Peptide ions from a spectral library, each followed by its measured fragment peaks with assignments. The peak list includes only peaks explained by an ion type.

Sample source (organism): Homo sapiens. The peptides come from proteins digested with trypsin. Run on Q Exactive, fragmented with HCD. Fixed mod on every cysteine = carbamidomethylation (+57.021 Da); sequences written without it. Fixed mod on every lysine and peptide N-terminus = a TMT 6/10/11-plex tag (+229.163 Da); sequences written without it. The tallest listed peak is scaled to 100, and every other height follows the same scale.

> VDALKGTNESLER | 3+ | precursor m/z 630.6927
158.092 5 y1-NH3
175.119 43 y1
230.170 100 whole tag
287.135 2 y2-NH3
301.244 11 a1
304.162 2 y2
329.238 14 b1
444.265 35 b2
487.309 2 a3
493.325 15 b5^2+
504.277 20 y4
515.303 15 b3
521.838 7 b6^2+
572.362 5 b7^2+
625.026 3 parent-NH3^3+
628.385 10 b4
633.324 3 y5
693.903 20 b9^2+
714.905 2 y11-H2O^2+
715.391 2 y11-NH3^2+
723.910 23 y11^2+
728.417 8 b10-H2O^2+
737.419 24 b10^2+
781.422 11 y12^2+
793.964 7 b11^2+
858.478 8 b12^2+
905.434 13 y8
1262.698 2 y9
1561.834 8 y12
Reliability: 99%

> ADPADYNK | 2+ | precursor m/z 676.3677
136.076 2 immonium Y
213.087 2 DP internal
230.170 76 whole tag
273.212 15 a1
284.124 2 DPA internal
301.207 19 b1
376.275 22 y1
399.150 1 DPAD internal
416.234 100 b2
473.293 2 y2-NH3
490.318 10 y2
513.286 2 b3
584.325 2 b4
653.383 32 y3
699.351 24 b5
768.407 9 y4
839.440 2 y5
862.416 2 b6
918.490 2 y6-H2O
919.472 4 y6-NH3
936.498 47 y6
1051.525 7 y7
Reliability: 99%

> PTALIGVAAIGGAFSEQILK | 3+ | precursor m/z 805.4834
120.081 21 immonium F
157.097 2 GV internal
186.088 3 GGA internal
228.134 10 GVA internal
230.170 49 whole tag
242.150 2 QI internal
299.171 5 GVAA internal
345.140 4 SEQ internal
376.276 88 y1
489.360 75 y2
499.309 22 b3
602.445 34 y3
612.391 42 b4
725.476 42 b5
730.503 19 y4
782.497 100 b6
853.566 3 a7
859.542 5 y5
881.566 29 b7
946.578 20 y6
952.602 25 b8
1023.639 38 b9
1093.649 15 y7
1136.722 4 b10
1193.738 5 b11
1221.708 6 y9
1278.729 13 y10
Reliability: 99%